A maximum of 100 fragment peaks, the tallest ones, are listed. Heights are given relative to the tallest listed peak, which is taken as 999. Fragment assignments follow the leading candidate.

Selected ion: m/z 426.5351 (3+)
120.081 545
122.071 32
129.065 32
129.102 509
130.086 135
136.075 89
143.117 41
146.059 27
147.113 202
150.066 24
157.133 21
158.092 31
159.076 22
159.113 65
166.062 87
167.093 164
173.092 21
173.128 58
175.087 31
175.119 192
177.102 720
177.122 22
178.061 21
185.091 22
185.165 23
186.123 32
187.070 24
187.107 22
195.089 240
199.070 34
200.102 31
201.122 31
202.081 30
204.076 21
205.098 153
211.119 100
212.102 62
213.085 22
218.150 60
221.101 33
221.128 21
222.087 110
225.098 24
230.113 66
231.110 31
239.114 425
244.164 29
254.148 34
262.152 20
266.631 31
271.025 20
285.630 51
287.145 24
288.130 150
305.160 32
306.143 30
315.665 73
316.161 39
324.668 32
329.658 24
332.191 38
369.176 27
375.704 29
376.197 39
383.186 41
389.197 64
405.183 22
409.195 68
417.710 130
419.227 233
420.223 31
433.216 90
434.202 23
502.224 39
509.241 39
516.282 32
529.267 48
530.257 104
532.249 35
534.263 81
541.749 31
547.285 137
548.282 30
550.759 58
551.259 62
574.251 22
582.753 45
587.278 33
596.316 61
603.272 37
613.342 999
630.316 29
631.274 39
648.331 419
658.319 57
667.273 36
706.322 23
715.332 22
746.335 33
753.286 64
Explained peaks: 175.119 y1 +R; 262.152 y2 +S; 376.197 y3 +N; 433.216 y4 +G; 534.263 y5 +T; 746.335 y7 +PD; 509.241 y9^2 +RD; 582.753 y10^2 +M(+15.99); 532.249 b4; 266.631 b4^2; 158.092 y1-17; 631.274 y6-18; 550.759 y10-64^2; 574.251 y10-17^2; 551.259 y10-64^2 M+1
Assignment: IM(+15.99)RDPDTGNSR
Estimated confidence: 0.90
PTMs: oxidation on M2
Formula: C49H84N18O20S
Error: +0.4 ppm
Intensity explained: 9%
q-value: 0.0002
Observed mass: 1276.583 Da
Residues whose order the peaks leave open: R3-D4, P5-D6

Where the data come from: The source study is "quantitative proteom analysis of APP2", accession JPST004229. The sample was taken from Arabidopsis thaliana. Cleaved with trypsin. Setup: Orbitrap Exploris 480, HCD.